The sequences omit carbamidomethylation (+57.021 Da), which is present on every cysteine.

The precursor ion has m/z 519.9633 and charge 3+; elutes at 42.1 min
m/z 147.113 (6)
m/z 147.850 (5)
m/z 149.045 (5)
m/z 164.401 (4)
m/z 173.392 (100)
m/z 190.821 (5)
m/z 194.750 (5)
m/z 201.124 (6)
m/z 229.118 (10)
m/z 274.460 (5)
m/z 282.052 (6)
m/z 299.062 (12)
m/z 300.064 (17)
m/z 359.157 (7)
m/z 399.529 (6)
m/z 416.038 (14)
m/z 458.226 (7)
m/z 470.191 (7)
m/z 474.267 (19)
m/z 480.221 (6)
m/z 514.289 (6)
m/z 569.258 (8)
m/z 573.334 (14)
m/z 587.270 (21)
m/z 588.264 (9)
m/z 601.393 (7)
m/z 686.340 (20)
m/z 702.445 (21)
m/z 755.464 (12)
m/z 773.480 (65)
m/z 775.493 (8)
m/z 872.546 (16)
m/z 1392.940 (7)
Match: VQ[Deamidated]SAAEVVATDLLLK
ID confidence: 98%
Mods: deamidation on Q2
Chemical formula: C69H120N16O24
Calculated mass: 1556.8661 Da
Mass error: +1.2 ppm
Matched intensity: 45%
Bond coverage: 8 of 14
Source protein: Malyl-CoA lyase (mcl1, A0A0D8FWP4)
Position in protein: 104-118
Organism: Ferrimicrobium acidiphilum
Measured neutral mass: 1556.868 Da
Residues whose order the peaks leave open: V1-Q2, S3-A5, D11-L14
Annotated peaks:
- y1+ +K, 147.113
- y5+, 601.393
- y6+ +T, 702.445
- y7+ +A, 773.480
- y8+ +V, 872.546
- b2+ +VQ[Deamidated], 229.118
- b5+ +SAA, 458.226
- b6+ +E, 587.270
- b7+ +V, 686.340
- y7-H2O+, 755.464
- b6-H2O+, 569.258
- a2+, 201.124
- p-NH3+++, 514.289
- internal Q[Deamidated]SAA, 359.157

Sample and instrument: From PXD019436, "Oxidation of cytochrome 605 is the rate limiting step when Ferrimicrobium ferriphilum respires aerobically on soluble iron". The sample was sourced from Ferrimicrobium acidiphilum DSM 19497. Experimental condition: run type: fraction series; strain: DSM 19497; material: cells; fraction: basic reverse phase fraction 09. Proteins were subjected to digestion with trypsin. Acquisition details: instrument Orbitrap Fusion, fragmentation HCD.